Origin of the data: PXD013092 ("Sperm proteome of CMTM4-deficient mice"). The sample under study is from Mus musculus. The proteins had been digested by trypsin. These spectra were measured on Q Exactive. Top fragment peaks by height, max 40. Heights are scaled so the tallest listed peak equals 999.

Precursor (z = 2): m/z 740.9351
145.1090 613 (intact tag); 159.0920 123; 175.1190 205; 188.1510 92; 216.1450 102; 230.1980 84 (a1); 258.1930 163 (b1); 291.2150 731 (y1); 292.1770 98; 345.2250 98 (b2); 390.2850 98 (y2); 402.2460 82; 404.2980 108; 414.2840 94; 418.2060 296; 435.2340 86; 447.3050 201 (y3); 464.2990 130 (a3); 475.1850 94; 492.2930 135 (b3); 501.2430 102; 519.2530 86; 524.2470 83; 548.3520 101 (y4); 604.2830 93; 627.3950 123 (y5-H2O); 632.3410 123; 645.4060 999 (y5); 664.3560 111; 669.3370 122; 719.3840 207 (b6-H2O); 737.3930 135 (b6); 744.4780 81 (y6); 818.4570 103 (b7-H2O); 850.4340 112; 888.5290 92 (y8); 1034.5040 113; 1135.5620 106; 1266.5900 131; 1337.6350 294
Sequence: [iTRAQ4plex]-ISFTGSVPTGVK[iTRAQ4plex]
Assignment confidence: 0.99
Calculated mass: 1479.8541 Da; Precursor mass error: +1.1 ppm; Intensity explained: 59%; Bond coverage: 10 of 11; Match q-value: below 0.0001; Protein: 4-trimethylaminobutyraldehyde dehydrogenase (Aldh9a1, Q9JLJ2); Neutral mass: 1479.856 Da; Order not shown by the fragments: G5-S6